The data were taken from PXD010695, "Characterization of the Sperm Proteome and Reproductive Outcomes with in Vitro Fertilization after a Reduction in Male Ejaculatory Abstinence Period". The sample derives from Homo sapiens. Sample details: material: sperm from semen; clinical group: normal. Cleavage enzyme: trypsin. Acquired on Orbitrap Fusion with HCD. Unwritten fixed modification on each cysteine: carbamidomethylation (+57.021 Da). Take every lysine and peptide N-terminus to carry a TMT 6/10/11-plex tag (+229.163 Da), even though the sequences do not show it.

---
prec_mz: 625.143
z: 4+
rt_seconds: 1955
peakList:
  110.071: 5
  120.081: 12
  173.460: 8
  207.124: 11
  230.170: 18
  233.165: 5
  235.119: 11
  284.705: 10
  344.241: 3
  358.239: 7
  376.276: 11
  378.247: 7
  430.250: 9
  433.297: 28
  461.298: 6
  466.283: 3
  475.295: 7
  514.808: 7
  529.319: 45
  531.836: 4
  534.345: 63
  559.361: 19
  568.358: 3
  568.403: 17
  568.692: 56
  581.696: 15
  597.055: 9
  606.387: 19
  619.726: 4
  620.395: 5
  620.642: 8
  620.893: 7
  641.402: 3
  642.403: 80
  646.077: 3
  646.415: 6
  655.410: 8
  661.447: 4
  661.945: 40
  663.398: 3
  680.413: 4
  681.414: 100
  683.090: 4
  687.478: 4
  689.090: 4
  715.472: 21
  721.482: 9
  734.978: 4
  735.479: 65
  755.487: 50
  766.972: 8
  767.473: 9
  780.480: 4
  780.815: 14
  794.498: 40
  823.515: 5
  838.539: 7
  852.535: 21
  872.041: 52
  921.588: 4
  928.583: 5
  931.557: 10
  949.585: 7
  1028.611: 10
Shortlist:
* EAVILPIKFPHLFTGK [0.99]
Modified residues: only the fixed ones; Formula: C113[13C]12H200N23[15N]3O26; Monoisotopic mass: 2496.5441 Da; Backbone bonds with an ion: 14 of 15; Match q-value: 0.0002; Precursor neutral mass: 2496.543 Da; Residues whose order the peaks leave open: E1-A2
Peak labels: 110.071 Imm-H, 120.081 Imm-F, 207.124 internal-PH-CO, 230.170 whole tag, 235.119 internal-PH, 376.276 y1, 430.250 b2, 433.297 y2, 466.283 y6++, 514.808 y7++, 529.319 b3, 534.345 y3, 568.403 internal-PIK, 568.692 b11+++, 581.696 y11+++, 606.387 b12+++, 620.642 precursor-H2O++++, 620.893 precursor-NH3++++, 642.403 b4, 655.410 b13+++, 661.945 b8++, 663.398 y4-H2O, 681.414 y4, 689.090 b14+++, 715.472 internal-PIKF, 735.479 b9++, 755.487 b5, 766.972 y9++, 767.473 y9++ iso1, 794.498 y5, 823.515 y10++, 852.535 b6, 872.041 y11++, 928.583 y12++, 931.557 y6, 949.585 internal-PIKFPH, 1028.611 y7